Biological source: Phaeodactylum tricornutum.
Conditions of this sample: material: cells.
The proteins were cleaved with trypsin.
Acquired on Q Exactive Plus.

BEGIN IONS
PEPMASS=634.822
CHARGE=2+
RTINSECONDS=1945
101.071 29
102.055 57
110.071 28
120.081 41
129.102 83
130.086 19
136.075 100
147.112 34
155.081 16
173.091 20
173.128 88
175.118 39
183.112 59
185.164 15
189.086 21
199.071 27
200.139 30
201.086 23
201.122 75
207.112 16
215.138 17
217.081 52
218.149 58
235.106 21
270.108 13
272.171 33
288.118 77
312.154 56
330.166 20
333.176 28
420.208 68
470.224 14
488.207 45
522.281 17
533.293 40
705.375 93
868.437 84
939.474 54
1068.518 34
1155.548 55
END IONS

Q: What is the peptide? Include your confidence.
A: ISEAYATLSDAK [99%]

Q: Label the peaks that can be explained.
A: y1 at 147.11, y2 at 218.15, y3 at 333.18, y4 at 420.21, y5 at 533.29, y7 at 705.38, y8 at 868.44, y9 at 939.47, y10 at 1068.52, y11 at 1155.55, b2 at 201.12, b3 at 330.17, y1-H2O at 129.10, y1-NH3 at 130.09, y2-H2O at 200.14, b2-H2O at 183.11, b3-H2O at 312.15, a2 at 173.13, int(AT-H2O) at 155.08, int(AT) at 173.09, int(SE-CO) at 189.09, int(SE-H2O) at 199.07, int(EA) at 201.09, int(AY-CO) at 207.11, int(TL) at 215.14, int(SE) at 217.08, int(AY) at 235.11, int(SEA-H2O) at 270.11, int(SEA) at 288.12, immonium E at 102.06, immonium Y at 136.08

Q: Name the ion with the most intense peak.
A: The ion immonium Y gives the peak at m/z 136.075; it corresponds to the immonium ion of tyrosine.